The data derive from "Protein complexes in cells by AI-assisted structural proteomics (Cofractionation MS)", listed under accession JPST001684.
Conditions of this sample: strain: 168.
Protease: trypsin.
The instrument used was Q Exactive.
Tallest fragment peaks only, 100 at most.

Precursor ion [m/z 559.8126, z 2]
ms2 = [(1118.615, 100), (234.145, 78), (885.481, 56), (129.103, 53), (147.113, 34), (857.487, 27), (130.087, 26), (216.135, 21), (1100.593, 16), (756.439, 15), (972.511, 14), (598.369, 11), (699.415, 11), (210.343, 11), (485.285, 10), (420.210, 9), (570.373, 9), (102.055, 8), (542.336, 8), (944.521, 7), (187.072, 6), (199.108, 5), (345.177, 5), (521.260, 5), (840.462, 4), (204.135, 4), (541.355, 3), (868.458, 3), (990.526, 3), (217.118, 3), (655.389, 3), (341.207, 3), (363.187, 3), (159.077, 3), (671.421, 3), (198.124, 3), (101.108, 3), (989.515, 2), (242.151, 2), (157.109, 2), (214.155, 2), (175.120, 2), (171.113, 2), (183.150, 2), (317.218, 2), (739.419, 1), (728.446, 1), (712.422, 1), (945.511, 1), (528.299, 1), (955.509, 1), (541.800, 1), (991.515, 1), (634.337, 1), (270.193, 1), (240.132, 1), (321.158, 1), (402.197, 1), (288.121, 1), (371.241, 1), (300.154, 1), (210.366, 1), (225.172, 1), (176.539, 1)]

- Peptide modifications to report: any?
  No reportable modification.

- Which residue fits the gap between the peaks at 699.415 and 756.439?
  The step is 57.024; glycine (G) has residue mass 57.021 and matches it.

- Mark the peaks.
  1118.62 -> precursor, 234.15 -> y2, 885.48 -> b8, 129.10 -> y1-H2O, 147.11 -> y1, 857.49 -> a8, 130.09 -> y1-NH3, 216.14 -> y2-H2O, 756.44 -> b7, 972.51 -> b9, 598.37 -> b5, 699.42 -> b6, 485.29 -> b4, 420.21 -> y4, 570.37 -> a5, 102.06 -> E immonium, 944.52 -> a9, 187.07 -> internal GE, 345.18 -> y3-H2O, 521.26 -> y5, 868.46 -> b8-NH3, 217.12 -> y2-NH3, 341.21 -> b6-H2O^2+, 363.19 -> y3, 159.08 -> internal TG, 671.42 -> a6, 101.11 -> K immonium, 739.42 -> b7-NH3, 728.45 -> a7, 634.34 -> y6, 270.19 -> b2, 402.20 -> y4-H2O, 288.12 -> internal TGE, 371.24 -> b3

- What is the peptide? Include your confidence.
  RLTNLTGESK
Conf.: 99%

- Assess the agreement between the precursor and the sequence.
  Taking 559.8118 as the calculated m/z, the error equals +1.3 ppm.

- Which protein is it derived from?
  Citrate synthase 2 (citZ, P39120), residues 276 to 285.

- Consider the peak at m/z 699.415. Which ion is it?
  mz=699.415; ion=b6; description=the first 6 residues (RLTNLT), charge 1+

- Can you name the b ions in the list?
  b2, b3, b4, b5, b6, b7, b8 and b9.